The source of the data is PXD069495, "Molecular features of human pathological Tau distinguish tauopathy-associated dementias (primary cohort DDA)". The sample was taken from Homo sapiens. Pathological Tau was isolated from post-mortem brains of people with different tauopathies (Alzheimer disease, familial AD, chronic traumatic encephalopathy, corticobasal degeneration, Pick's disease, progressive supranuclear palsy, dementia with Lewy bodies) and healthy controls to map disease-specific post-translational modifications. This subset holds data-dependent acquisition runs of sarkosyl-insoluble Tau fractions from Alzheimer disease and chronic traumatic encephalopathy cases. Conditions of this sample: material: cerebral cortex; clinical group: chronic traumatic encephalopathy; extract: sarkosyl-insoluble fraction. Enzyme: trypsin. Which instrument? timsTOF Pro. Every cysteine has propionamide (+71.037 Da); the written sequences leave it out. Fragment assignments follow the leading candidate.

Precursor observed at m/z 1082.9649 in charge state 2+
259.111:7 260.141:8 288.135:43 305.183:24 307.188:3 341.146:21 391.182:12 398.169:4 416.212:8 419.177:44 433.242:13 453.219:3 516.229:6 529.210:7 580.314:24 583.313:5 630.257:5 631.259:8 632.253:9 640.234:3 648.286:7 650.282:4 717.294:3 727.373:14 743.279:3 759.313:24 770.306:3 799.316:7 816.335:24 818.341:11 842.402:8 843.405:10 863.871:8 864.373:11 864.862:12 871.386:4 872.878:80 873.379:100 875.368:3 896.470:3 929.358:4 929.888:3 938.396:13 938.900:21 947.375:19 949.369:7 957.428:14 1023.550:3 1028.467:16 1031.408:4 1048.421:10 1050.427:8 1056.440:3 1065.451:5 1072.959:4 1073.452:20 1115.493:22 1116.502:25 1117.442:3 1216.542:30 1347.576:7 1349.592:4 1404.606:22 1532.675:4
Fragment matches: no assignments
Possible peptides: unassigned